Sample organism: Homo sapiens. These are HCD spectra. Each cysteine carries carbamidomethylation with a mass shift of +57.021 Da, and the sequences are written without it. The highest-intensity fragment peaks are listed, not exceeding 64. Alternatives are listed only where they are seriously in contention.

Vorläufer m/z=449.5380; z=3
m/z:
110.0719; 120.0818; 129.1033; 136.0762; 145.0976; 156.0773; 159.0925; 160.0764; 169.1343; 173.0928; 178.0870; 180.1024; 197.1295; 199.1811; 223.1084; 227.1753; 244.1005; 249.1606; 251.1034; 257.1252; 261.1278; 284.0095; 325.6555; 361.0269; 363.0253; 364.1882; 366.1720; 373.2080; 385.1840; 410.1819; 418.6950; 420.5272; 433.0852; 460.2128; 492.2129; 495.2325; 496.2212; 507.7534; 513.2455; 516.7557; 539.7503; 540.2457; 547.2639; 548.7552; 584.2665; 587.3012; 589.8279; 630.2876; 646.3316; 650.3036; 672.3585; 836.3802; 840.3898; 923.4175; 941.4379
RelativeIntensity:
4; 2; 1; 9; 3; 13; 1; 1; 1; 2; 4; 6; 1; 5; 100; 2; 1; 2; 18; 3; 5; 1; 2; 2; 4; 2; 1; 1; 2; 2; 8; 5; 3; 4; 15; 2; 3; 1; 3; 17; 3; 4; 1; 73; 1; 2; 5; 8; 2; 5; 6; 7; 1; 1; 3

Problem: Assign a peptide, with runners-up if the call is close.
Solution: SYLM[Oxidation]WHQQTH - very high

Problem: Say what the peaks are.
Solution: 110.0719 = imm(H); 136.0762 = imm(Y); 156.0773 = y1; 159.0925 = imm(W); 223.1084 = a2; 251.1034 = b2; 257.1252 = y2; 261.1278 = int LM[Oxidation]; 325.6555 = y5^2; 364.1882 = b3; 366.1720 = y8^3; 385.1840 = y3; 410.1819 = y6-NH3^2; 418.6950 = y6^2; 420.5272 = y9^3; 460.2128 = y7-CH4SO^2; 492.2129 = y7^2; 495.2325 = y4-H2O; 496.2212 = y4-NH3; 513.2455 = y4; 516.7557 = y8-CH4SO^2; 539.7503 = y8-H2O^2; 540.2457 = y8-NH3^2; 548.7552 = y8^2; 584.2665 = int LM[Oxidation]WH; 630.2876 = y9^2; 650.3036 = y5; 836.3802 = y6